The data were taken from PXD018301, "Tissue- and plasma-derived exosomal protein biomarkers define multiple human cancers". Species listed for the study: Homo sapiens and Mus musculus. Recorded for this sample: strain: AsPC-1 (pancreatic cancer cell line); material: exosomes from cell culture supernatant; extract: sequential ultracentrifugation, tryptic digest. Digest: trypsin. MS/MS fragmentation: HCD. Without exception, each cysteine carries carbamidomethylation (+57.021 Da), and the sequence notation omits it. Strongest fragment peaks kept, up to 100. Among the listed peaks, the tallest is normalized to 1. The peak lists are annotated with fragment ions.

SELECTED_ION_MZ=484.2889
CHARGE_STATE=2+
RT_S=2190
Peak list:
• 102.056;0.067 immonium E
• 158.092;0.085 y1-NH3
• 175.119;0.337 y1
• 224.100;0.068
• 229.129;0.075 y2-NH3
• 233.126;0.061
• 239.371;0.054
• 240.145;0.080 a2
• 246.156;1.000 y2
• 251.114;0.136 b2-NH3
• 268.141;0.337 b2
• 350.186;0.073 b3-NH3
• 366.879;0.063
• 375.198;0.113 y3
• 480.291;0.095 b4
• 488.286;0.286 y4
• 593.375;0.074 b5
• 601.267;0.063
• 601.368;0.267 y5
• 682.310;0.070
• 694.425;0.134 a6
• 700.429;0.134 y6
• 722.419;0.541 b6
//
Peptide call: [-17.0265]-QRVLLEAR 0.99
Chemical formula: C42H74N14O12 | Calculated monoisotopic mass: 966.5611 Da | Mass error: +2.3 ppm | Matched intensity: 91% | Backbone bonds with an ion: 6 of 7 | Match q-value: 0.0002 | Measured neutral mass: 966.563 Da | Order not shown by the fragments: Q1-R2